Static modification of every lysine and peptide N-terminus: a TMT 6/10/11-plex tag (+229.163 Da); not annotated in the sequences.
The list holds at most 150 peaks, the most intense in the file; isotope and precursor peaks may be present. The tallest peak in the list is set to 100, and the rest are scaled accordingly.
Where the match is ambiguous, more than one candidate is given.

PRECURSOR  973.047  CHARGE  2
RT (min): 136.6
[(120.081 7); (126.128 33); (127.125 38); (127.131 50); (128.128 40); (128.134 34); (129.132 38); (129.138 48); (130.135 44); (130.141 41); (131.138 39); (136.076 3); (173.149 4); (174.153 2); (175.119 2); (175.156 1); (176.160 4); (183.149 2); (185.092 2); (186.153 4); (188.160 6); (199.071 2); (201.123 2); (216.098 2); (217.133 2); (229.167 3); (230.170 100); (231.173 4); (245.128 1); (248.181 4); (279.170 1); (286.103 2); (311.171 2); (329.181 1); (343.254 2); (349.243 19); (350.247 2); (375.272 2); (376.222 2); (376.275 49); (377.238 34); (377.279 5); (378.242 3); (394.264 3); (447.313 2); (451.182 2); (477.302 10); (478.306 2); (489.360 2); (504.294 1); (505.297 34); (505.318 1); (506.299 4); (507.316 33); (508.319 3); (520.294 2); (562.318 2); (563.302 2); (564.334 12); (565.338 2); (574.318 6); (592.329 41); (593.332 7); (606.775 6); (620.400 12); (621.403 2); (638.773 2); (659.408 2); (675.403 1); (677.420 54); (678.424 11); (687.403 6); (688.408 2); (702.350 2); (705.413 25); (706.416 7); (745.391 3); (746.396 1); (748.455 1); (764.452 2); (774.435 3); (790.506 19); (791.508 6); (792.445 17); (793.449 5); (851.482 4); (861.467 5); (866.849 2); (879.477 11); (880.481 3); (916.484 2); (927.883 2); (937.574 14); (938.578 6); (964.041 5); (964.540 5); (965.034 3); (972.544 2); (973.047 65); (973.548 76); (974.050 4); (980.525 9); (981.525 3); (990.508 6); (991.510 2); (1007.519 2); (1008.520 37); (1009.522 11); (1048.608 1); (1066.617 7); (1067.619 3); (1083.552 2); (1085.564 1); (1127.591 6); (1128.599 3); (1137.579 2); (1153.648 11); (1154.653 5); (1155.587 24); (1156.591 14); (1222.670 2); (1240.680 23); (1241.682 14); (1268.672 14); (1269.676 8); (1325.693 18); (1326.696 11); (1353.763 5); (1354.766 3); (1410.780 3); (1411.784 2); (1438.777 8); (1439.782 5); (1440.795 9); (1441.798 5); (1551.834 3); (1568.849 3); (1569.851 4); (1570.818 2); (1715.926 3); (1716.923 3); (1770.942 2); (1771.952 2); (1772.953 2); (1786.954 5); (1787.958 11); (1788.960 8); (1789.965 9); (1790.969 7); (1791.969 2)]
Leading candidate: FQSISSEFLGLMK (0.99)
Modifications: only the fixed ones
Formula: C84[13C]8H147N17[15N]2O24S
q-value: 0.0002
Source protein: Dynein heavy chain, cytoplasmic (Dhc64C, P37276)
Protein positions: 1558-1570
Protein's organism: Drosophila melanogaster
Observed mass: 1944.079 Da
Identified fragments:
Imm-F	120.081
tag reporter	126.128
tag reporter	127.125
tag reporter	127.131
tag reporter	128.128
tag reporter	128.134
tag reporter	129.132
tag reporter	129.138
tag reporter	130.135
tag reporter	130.141
tag reporter	131.138
SI internal	201.123
QS internal	216.098
cleaved tag	230.170
cleaved tag isotope	231.173
QSI-H2O internal	311.171
QSI internal	329.181
a1+	349.243
a1+ isotope	350.247
y1+	376.275
b1+	377.238
y1+ isotope	377.279
b1+ isotope	378.242
SSEF internal	451.182
a2+	477.302
a2+ isotope	478.306
b2+	505.297
b2+ isotope	506.299
y2+	507.316
y2+ isotope	508.319
a3+	564.334
a3+ isotope	565.338
b3-H2O+	574.318
b3+	592.329
b3+ isotope	593.332
y3+	620.400
y3+ isotope	621.403
y4-H2O+	659.408
y4+	677.420
y4+ isotope	678.424
b4-H2O+	687.403
b4-H2O+ isotope	688.408
b4+	705.413
b4+ isotope	706.416
a5+	764.452
b5-H2O+	774.435
y5+	790.506
y5+ isotope	791.508
b5+	792.445
b5+ isotope	793.449
a6+	851.482
b6-H2O+	861.467
b6+	879.477
b6+ isotope	880.481
y6+	937.574
y6+ isotope	938.578
parent-H2O++	964.041
parent-H2O++ isotope	964.540
parent-H2O++ 2nd isotope	965.034
parent++	973.047
parent++ isotope	973.548
parent++ 2nd isotope	974.050
a7+	980.525
a7+ isotope	981.525
b7-H2O+	990.508
b7-H2O+ isotope	991.510
b7+	1008.520
b7+ isotope	1009.522
y7-H2O+	1048.608
y7+	1066.617
y7+ isotope	1067.619
a8+	1127.591
a8+ isotope	1128.599
b8-H2O+	1137.579
y8+	1153.648
y8+ isotope	1154.653
b8+	1155.587
b8+ isotope	1156.591
y9-H2O+	1222.670
y9+	1240.680
y9+ isotope	1241.682
b9+	1268.672
b9+ isotope	1269.676
b10+	1325.693
b10+ isotope	1326.696
y10+	1353.763
y10+ isotope	1354.766
a11+	1410.780
a11+ isotope	1411.784
b11+	1438.777
b11+ isotope	1439.782
y11+	1440.795
y11+ isotope	1441.798
y12+	1568.849
y12+ isotope	1569.851

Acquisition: Source organism: Drosophila melanogaster. Recorded for this sample: run type: fraction series; strain: w1118; material: thorax (skeletal muscle), male; mixed conditions: age 1 week and 8 weeks; fraction: 14. The proteins underwent trypsin digestion. How were the spectra acquired? On Orbitrap Fusion, using HCD.